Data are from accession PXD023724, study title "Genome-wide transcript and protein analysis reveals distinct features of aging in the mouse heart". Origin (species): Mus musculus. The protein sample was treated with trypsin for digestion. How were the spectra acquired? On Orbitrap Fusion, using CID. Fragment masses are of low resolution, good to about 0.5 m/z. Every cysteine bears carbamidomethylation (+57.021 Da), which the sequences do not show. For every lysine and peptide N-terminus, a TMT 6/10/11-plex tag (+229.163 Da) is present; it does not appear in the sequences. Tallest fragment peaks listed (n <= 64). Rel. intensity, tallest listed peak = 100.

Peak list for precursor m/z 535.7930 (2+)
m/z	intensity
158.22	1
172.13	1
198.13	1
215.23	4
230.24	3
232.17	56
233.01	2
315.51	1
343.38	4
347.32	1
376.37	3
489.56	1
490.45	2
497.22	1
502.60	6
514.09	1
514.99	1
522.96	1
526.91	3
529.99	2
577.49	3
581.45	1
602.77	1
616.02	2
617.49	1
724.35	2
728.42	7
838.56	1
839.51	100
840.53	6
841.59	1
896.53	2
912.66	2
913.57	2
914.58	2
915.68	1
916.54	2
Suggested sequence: IFSFDGR
Match confidence: 0.99
Modified residues: only the fixed ones
Monoisotopic mass: 1069.5759 Da
Explained intensity: 81%
Bond coverage: 5 of 6
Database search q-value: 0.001
From protein: Collagen alpha-1(XVIII) chain (Col18a1, P39061)
Taxon: Mus musculus
Observed mass: 1069.571 Da
Peak labels: 215.23 -> y2-NH3 | 232.17 -> y2 | 343.38 -> b1 | 490.45 -> b2 | 526.91 -> precursor-H2O^2 | 577.49 -> b3 | 728.42 -> y6 | 839.51 -> b5 | 840.53 -> b5 isotope | 896.53 -> b6